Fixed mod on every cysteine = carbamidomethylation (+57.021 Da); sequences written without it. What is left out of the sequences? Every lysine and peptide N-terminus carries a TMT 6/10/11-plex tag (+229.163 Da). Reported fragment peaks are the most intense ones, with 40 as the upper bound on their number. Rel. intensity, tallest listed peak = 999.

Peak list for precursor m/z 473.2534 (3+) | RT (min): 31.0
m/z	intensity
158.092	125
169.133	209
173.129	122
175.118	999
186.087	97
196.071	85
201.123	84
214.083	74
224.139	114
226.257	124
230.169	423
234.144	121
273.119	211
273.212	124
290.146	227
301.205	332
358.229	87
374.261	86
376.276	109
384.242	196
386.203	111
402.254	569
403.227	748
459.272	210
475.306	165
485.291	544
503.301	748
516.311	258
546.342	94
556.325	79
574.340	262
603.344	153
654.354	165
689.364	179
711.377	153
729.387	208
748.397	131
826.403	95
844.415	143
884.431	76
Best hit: ATTADGS(-h2o)SILDR (0.85)
Modifications: dehydration on S7
Precursor mass error: -2.0 ppm
Bonds covered: 10 of 11
From protein: COP9 signalosome complex subunit 4 (COPS4, Q9BT78)
Protein's organism: Homo sapiens
Observed mass: 1416.738 Da
Peaks accounted for:
m/z 158.092: y1-NH3
m/z 173.129: SI-CO internal
m/z 175.118: y1
m/z 196.071: GS(-h2o)S-H2O internal
m/z 201.123: SI internal
m/z 214.083: GS(-h2o)S internal
m/z 230.169: cleaved tag
m/z 273.119: y2-NH3
m/z 273.212: a1
m/z 290.146: y2
m/z 301.205: b1
m/z 374.261: a2
m/z 384.242: b2-H2O
m/z 386.203: y3-NH3
m/z 402.254: b2
m/z 403.227: y3
m/z 475.306: a3
m/z 485.291: b3-H2O
m/z 503.301: b3
m/z 516.311: y4
m/z 546.342: a4
m/z 556.325: b4-H2O
m/z 574.340: b4
m/z 603.344: y5
m/z 654.354: y6-H2O
m/z 689.364: b5
m/z 711.377: y7-H2O
m/z 729.387: y7
m/z 826.403: y8-H2O
m/z 844.415: y8
m/z 884.431: b8-H2O

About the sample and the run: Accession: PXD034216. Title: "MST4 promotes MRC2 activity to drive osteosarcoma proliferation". Sample species: Homo sapiens. The sample: strain: SaOS-2; material: osteosarcoma cells; tmt mix: MST4 overexpression and empty vector control, three replicates each. Digestion protease: trypsin. The measurements used Orbitrap Fusion as the mass spectrometer and HCD for fragmentation.